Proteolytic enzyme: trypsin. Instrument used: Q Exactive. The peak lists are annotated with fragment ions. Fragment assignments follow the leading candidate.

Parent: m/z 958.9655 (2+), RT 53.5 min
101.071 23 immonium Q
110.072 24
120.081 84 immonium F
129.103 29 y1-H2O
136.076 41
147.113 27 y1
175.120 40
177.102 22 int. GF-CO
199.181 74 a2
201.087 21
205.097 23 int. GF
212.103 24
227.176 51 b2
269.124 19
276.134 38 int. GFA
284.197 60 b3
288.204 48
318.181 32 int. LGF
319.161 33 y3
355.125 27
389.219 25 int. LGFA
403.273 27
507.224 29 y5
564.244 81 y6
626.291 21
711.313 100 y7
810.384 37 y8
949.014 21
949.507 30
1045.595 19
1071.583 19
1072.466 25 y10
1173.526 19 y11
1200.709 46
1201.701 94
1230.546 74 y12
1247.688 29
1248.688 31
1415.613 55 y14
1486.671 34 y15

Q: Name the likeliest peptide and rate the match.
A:
1) LLGFAGQGTDFVFGGMGDK: 99%

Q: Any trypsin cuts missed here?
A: Count: 0.

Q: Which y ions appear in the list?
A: y1, y3, y5, y6, y7, y8, y10, y11, y12, y14 and y15.

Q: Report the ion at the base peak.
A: At m/z 711.313: y7, corresponding to the last 7 residues (FGGMGDK), charge 1+.